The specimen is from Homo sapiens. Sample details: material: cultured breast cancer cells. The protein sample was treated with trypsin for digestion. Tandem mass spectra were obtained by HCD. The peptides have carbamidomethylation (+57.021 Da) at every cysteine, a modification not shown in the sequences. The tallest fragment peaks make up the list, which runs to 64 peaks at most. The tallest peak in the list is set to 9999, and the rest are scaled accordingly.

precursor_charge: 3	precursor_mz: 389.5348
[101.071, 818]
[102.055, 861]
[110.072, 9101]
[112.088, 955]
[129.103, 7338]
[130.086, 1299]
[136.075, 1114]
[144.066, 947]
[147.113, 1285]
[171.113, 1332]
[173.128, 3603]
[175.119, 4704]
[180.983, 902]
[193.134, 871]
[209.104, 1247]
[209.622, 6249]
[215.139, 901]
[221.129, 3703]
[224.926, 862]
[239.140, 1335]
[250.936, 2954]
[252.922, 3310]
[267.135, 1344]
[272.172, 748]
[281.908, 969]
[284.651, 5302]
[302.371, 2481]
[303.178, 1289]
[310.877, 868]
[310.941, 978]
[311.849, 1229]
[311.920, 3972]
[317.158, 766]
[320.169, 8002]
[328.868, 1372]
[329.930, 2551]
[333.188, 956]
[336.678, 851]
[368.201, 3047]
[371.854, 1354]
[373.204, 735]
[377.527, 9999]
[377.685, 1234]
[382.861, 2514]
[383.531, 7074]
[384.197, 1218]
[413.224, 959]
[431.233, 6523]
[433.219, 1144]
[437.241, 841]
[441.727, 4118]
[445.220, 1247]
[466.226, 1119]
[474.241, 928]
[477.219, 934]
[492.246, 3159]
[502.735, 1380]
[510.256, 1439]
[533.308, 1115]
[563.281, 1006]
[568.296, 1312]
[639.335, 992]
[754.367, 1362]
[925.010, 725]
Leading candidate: (ac)-ELKDAHQQR (prob. 99%)
PTMs: acetylation on the N-terminus
Precursor error: -1.2 ppm
Bond coverage: 7 of 8
Taxon: Homo sapiens
Measured neutral mass: 1165.583 Da
Order not shown by the fragments: E1-L2
Annotation:
175.119 → y1
303.178 → y2
431.233 → y3
568.296 → y4
284.651 → y4++
639.335 → y5
320.169 → y5++
754.367 → y6
377.685 → y6++
441.727 → y7++
413.224 → y3-H2O
433.219 → y7-NH3++
267.135 → b2-H2O
510.256 → b4-H2O
144.066 → a1
383.531 → precursor-H2O+++
101.071 → Imm-Q
102.055 → Imm-E
110.072 → Imm-H
112.088 → Imm-R-NH3